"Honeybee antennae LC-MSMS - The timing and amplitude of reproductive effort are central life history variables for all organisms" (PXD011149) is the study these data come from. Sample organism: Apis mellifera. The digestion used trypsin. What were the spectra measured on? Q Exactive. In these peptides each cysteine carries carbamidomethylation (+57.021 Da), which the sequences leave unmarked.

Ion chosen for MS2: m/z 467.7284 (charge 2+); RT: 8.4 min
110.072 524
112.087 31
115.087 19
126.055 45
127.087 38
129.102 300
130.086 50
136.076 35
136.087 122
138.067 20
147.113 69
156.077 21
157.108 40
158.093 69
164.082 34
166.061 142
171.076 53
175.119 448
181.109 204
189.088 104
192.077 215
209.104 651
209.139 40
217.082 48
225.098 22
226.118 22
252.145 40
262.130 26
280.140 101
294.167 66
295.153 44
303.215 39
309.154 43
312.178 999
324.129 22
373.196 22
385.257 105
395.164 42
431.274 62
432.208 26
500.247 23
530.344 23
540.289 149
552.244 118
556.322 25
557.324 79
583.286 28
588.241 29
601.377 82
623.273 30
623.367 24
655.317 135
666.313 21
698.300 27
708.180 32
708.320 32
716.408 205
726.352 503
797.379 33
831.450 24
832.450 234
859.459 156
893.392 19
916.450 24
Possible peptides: {"AHADLDHR": "confident"}
Modified residues: none
Calculated mass: 933.4417 Da
Intensity explained: 59%
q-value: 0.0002
From protein: Kinectin isoform X1 (LOC409414, A0A7M7L2R2)
Position in protein: 536-543
Species: Apis mellifera
Precursor neutral mass: 933.442 Da
Order taken from the database: L5-D6
Peak identities:
| m/z | ion |
|---|---|
| 312.178 | y2 |
| 209.104 | b2 |
| 110.072 | immonium H |
| 726.352 | y6 |
| 175.119 | y1 |
| 181.109 | a2 |
| 540.289 | y4 |
| 655.317 | y5 |
| 280.140 | b3 |
| 158.093 | y1-17 |
| 294.167 | y2-18 |
| 295.153 | y2-17 |
| 395.164 | b4 |
| 252.145 | a3 |
| 157.108 | y1-18 |
| 112.087 | immonium R-17 |
| 623.273 | b6 |
| 432.208 | y7^2 |
| 262.130 | b3-18 |
| 324.129 | internal HAD |